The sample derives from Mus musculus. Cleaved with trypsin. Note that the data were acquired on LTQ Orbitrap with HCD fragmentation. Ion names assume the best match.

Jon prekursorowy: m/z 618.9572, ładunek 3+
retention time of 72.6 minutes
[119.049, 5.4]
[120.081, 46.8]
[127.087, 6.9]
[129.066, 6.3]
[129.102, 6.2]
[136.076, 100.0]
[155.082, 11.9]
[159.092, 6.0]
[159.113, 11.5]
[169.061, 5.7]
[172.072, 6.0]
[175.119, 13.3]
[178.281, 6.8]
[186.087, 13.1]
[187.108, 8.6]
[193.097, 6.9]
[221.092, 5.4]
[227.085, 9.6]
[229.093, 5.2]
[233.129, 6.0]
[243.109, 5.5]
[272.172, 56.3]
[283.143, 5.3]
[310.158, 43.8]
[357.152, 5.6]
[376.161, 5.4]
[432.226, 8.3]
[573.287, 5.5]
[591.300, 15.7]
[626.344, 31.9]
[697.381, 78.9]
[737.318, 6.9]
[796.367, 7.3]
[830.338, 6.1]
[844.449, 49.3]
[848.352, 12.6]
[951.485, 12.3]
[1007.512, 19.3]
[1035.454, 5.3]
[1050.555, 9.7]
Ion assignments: y(1) at 175.119 | y(2) at 272.172 | y(3) at 626.344 | y(4) at 697.381 | y(5) at 844.449 | y(6) at 1007.512 | b(10) at 848.352 | b(10)-H2O at 830.338 | internal-GP-CO at 127.087 | internal-GP at 155.082 | internal-GGG at 172.072 | internal-GQ at 186.087 | internal-YG-CO at 193.097 | internal-YG at 221.092 | internal-GGGG at 229.093 | internal-GGQ at 243.109 | internal-FAK[Biotin] at 573.287 | imm(F) at 120.081 | imm(Y) at 136.076
What it could be:
* SSGPYGGGGQYFAK[Biotin]PR - low